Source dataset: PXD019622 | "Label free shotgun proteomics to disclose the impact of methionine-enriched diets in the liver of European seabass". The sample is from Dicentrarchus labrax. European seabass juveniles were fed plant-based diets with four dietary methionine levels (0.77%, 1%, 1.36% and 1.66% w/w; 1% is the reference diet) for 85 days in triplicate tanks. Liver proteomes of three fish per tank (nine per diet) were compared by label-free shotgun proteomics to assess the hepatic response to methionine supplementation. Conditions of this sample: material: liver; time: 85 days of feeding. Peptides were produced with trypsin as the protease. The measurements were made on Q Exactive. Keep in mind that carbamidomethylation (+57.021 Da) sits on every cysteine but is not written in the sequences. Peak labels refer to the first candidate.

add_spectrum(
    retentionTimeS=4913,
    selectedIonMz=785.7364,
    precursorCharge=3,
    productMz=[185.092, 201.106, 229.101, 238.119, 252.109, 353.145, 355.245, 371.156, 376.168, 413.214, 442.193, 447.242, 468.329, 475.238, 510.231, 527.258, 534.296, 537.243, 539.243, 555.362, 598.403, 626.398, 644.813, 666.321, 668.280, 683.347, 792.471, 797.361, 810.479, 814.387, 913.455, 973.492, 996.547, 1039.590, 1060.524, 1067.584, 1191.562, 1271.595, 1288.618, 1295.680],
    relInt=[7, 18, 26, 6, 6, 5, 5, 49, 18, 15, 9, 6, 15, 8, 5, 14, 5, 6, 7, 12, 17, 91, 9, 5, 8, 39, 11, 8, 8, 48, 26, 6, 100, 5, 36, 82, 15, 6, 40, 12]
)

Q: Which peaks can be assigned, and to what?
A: {"413.214": "y3", "527.258": "y4", "683.347": "y6", "814.387": "y7", "913.455": "y8", "1060.524": "y9", "1191.562": "y10", "1288.618": "y11", "644.813": "y11^2", "355.245": "b3", "468.329": "b4", "555.362": "b5", "626.398": "b6", "810.479": "b8", "996.547": "b10", "1067.584": "b11", "534.296": "b11^2", "1295.680": "b13", "510.231": "y4-NH3", "666.321": "y6-NH3", "797.361": "y7-NH3", "1271.595": "y11-NH3", "792.471": "b8-H2O", "598.403": "a6", "1039.590": "a11", "185.092": "int. PS", "201.106": "int. PM-CO", "229.101": "int. PM", "252.109": "int. NH", "371.156": "int. PSAD", "376.168": "int. PMF", "442.193": "int. PSADA", "475.238": "int. PMFV", "539.243": "int. PSADAP"}

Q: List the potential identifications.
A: RVVISAPSADAPMFVMGVNHEK
Estimated probability: 0.99

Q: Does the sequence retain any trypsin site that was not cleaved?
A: Yes; the enzyme missed 1, after R1.

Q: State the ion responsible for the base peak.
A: m/z 996.547 is b10: the first 10 residues (RVVISAPSAD), charge 1+.